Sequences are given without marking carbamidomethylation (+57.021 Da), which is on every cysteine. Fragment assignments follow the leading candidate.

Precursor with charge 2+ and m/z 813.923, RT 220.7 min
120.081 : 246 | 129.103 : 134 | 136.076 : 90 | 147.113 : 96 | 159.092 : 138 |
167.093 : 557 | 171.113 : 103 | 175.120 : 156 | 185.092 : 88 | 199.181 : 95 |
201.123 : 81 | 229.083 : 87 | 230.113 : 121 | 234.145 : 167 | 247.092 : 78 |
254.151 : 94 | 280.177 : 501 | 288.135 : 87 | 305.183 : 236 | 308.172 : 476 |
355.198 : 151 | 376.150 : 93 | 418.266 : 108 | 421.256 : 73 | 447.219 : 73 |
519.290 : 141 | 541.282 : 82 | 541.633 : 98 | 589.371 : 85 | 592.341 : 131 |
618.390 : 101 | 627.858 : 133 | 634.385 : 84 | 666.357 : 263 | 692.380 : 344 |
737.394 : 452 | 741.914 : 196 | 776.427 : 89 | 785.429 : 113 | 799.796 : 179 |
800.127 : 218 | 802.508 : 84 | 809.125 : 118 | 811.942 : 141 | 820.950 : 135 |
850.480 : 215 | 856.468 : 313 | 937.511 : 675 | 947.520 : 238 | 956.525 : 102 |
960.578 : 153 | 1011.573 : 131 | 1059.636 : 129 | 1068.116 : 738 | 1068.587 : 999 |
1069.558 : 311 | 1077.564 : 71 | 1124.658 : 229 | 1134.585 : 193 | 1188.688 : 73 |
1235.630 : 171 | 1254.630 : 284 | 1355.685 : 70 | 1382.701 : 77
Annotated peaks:
120.081,immonium F
159.092,immonium W
171.113,b2
175.120,y1
254.151,b3-H2O
355.198,b4-H2O
519.290,y5
541.282,b5-H2O
666.357,y6
737.394,y7
850.480,y8
937.511,y9
1254.630,y11
1355.685,y12
Candidate sequences:
1. IGTTWMSLAFSSVAR (prob. 99%)
Mods: none | Molecular formula: C73H115N19O21S | Theoretical neutral mass: 1625.8236 Da | Intensity explained: 25% | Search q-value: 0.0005 | Observed mass: 1625.831 Da | Stretches of unproven order: I1-G2, W5-M6, S11-A14

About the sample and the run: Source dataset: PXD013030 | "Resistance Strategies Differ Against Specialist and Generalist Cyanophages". Sample details: organism: Synechococcus; treatment: cyanophage infection. Proteolysis was carried out with trypsin. The mass spectrometer used was Q Exactive, with HCD as the fragmentation method.